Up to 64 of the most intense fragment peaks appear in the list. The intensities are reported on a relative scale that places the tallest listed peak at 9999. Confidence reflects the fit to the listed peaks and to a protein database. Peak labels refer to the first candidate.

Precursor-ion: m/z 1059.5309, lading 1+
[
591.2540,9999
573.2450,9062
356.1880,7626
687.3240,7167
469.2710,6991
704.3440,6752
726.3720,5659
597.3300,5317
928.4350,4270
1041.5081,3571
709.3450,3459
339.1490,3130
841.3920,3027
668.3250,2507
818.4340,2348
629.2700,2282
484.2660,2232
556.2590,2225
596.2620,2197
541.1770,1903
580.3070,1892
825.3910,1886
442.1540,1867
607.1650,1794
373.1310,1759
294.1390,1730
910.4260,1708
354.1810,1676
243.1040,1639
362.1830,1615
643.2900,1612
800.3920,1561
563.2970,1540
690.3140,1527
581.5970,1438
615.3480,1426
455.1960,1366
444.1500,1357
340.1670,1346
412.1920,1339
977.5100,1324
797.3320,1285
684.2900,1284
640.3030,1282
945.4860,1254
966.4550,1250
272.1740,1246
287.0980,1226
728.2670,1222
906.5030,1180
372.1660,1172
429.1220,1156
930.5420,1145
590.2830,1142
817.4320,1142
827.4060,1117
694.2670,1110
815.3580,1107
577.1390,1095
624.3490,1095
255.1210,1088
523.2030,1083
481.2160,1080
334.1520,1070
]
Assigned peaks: y5 at 591.25, y5-H2O at 573.25, b3 at 356.19, y6-NH3 at 687.32, b4 at 469.27, y6 at 704.34, b6 at 726.37, b5 at 597.33, b8 at 928.44, precursor-H2O at 1041.51, b6-NH3 at 709.35, b7 at 841.39, int(LLQE) at 484.27, b5-NH3 at 580.31, int(QED) at 373.13, b8-H2O at 910.43, b2 at 243.10, y7-NH3 at 800.39, y8 at 945.49, y7 at 817.43, y3 at 334.15
Candidate: NQLLQEDSL
Posterior probability: 99%
Modifications: none
Formula: C44H74N12O18
Calculated mass: 1058.5244 Da
Precursor mass error: -0.7 ppm
Bonds covered: 8 of 8
Protein match: Proteasome activator complex subunit 2 (PSME2, Q9UL46)
Position in protein: 44-52
Precursor neutral mass: 1058.524 Da

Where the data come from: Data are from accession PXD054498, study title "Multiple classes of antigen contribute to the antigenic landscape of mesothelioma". Species sampled: Homo sapiens. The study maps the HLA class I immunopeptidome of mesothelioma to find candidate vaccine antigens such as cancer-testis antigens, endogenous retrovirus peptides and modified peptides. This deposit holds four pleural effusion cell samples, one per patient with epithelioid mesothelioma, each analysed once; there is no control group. Sample details: material: pleural effusion cells; clinical group: epithelioid malignant pleural mesothelioma; extract: HLA class I peptides (W6/32 immunoprecipitation). Was there a digestion step? No, the peptides were measured without protease treatment. Acquisition instrument: Bruker Daltonics timsTOF series.